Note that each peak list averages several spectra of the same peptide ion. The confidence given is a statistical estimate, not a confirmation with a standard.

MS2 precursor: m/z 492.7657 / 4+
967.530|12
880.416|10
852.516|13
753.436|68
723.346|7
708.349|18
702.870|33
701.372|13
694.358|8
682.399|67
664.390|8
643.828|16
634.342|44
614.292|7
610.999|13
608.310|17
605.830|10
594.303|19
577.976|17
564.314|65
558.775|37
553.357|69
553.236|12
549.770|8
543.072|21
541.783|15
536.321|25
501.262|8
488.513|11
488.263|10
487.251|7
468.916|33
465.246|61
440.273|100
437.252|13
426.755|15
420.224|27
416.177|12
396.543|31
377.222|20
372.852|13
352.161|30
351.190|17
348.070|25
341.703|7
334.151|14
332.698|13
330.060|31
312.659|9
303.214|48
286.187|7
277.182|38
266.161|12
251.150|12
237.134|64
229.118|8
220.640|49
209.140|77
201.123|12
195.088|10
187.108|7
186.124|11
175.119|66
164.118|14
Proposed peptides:
* HVDLVHGKDDVAELHKR	confident, 99%
Modified residues: none
Elemental formula: C85H138N28O26
Bonds covered: 16 of 16
Protein: 5-methyltetrahydropteroyltriglutamate--homocysteine methyltransferase (metE, P25665)
Position in protein: 263-279
Species: Escherichia coli
Peak assignments: [(175.119, "y1"), (186.124, "int. GK"), (195.088, "int. HG"), (201.123, "int. DL-CO"), (209.140, "a2"), (220.640, "y3^2"), (229.118, "int. DL"), (237.134, "b2"), (251.150, "int. LH"), (266.161, "int. HK"), (277.182, "y4^2"), (286.187, "y2-NH3"), (303.214, "y2"), (332.698, "y5-H2O^2"), (334.151, "b3-H2O"), (341.703, "y5^2"), (351.190, "b6^2"), (352.161, "b3"), (372.852, "b10^3"), (377.222, "y6^2"), (416.177, "int. GKDD"), (426.755, "y7^2"), (437.252, "a4"), (440.273, "y3"), (465.246, "b4"), (468.916, "y12^3"), (488.263, "prec-H2O^4"), (488.513, "prec-NH3^4"), (501.262, "b9^2"), (536.321, "a5"), (541.783, "y9^2"), (549.770, "b10-H2O^2"), (553.357, "y4"), (558.775, "b10^2"), (564.314, "b5"), (577.976, "y15^3"), (605.830, "y10^2"), (608.310, "b11^2"), (610.999, "y16^3"), (634.342, "y11^2"), (643.828, "b12^2"), (664.390, "y5-H2O"), (682.399, "y5"), (694.358, "y12-NH3^2"), (701.372, "b6"), (702.870, "y12^2"), (708.349, "b13^2"), (753.436, "y6"), (967.530, "y8")]

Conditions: Sample organism: Escherichia coli. Frag. method: HCD.